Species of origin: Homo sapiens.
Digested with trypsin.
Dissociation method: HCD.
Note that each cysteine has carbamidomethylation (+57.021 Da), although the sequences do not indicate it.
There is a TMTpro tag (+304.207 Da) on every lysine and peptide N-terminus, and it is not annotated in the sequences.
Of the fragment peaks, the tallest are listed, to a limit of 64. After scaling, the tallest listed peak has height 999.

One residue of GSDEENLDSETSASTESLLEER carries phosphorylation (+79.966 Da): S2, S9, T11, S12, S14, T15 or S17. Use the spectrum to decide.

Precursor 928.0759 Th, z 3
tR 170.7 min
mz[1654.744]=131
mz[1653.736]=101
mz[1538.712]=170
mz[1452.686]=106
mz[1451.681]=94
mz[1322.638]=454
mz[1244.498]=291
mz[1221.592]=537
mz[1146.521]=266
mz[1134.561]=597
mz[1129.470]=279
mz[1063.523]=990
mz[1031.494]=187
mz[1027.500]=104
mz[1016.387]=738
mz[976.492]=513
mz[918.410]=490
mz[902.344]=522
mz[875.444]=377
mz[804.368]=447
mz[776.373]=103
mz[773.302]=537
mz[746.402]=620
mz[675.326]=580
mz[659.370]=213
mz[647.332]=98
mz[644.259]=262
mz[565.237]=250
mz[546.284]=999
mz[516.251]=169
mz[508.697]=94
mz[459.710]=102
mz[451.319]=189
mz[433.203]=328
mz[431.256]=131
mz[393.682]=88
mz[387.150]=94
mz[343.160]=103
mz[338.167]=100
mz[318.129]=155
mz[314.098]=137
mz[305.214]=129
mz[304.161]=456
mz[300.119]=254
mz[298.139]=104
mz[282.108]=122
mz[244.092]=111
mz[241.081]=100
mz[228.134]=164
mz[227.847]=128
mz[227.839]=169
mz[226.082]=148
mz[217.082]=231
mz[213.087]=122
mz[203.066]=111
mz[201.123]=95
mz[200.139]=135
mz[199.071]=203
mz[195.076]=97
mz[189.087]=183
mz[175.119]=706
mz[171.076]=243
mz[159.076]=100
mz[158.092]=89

There is a fit between b4 at 773.302, b5 at 902.344 and b6 at 1016.387 and S2, and none between b4 at 773.302, b5 at 902.344 and b6 at 1016.387 and S9. The observation of b4 at 773.302, b5 at 902.344 and b6 at 1016.387 is consistent with S2 and inconsistent with T11. The observation of b4 at 773.302, b6 at 1016.387 and y11 at 1221.592 is consistent with S2 and inconsistent with S12. GS[+79.9663]DEENLDSETSASTESLLEER, with S2 as the site.

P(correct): 99%
Peak annotations:
| m/z | ion |
|---|---|
| 158.092 | y1-17 |
| 159.076 | int(SA) |
| 171.076 | int(TS-18) |
| 175.119 | y1 |
| 189.087 | int(TS) |
| 199.071 | int(SE-18) |
| 200.139 | int(NL-28) |
| 201.123 | int(SL) |
| 203.066 | int(DS) |
| 217.082 | int(SE) |
| 226.082 | int(EN-18) |
| 228.134 | int(NL) |
| 244.092 | int(EN) |
| 300.119 | int(SET-18) |
| 304.161 | y2 |
| 305.214 | cleaved tag |
| 318.129 | int(SET) |
| 343.160 | int(NLD) |
| 431.256 | b2-98 |
| 433.203 | y3 |
| 546.284 | y4 |
| 644.259 | b3 |
| 659.370 | y5 |
| 675.326 | b4-98 |
| 746.402 | y6 |
| 773.302 | b4 |
| 804.368 | b5-98 |
| 875.444 | y7 |
| 902.344 | b5 |
| 918.410 | b6-98 |
| 976.492 | y8 |
| 1016.387 | b6 |
| 1031.494 | b7-98 |
| 1063.523 | y9 |
| 1129.470 | b7 |
| 1134.561 | y10 |
| 1146.521 | b8-98 |
| 1221.592 | y11 |
| 1244.498 | b8 |
| 1322.638 | y12 |
| 1451.681 | y13 |
| 1452.686 | y13 isotope |
| 1538.712 | y14 |
| 1653.736 | y15 |
| 1654.744 | y15 isotope |